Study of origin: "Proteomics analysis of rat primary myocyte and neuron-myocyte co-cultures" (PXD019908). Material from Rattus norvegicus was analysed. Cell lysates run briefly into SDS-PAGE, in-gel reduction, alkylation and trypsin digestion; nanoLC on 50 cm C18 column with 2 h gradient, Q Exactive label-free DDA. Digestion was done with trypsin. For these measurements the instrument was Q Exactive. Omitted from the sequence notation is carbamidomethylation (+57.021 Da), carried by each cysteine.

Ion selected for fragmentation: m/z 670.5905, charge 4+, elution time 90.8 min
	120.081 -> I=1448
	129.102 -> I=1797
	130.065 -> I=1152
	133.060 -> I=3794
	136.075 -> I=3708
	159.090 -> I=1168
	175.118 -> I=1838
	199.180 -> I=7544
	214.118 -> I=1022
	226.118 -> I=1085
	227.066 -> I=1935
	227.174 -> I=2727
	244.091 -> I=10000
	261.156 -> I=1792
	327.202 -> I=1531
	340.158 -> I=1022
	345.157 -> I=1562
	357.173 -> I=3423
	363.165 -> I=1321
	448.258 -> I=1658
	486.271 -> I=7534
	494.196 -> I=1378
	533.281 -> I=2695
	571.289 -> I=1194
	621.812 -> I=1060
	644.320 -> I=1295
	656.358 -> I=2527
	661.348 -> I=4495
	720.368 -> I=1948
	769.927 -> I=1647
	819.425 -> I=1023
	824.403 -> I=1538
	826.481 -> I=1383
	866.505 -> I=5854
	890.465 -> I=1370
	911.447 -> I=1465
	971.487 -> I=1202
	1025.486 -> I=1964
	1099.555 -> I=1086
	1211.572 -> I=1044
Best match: LLPGSHDLLVAHNTWNSYQNMLR - 90%
Molecular formula: C119H183N35O34S
Error: -2.2 ppm
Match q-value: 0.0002
What each peak is:
- 175.118: y1 +R
- 533.281: y4 +NML
- 661.348: y5 +Q
- 824.403: y6 +Y
- 911.447: y7 +S
- 1025.486: y8 +N
- 1211.572: y9 +W
- 227.174: b2 +LL
- 720.368: b7
- 644.320: y5-NH3
- 971.487: y16-H2O^2
- 819.425: b15-NH3^2
- 199.180: a2
- 136.075: immonium Y
- 159.090: immonium W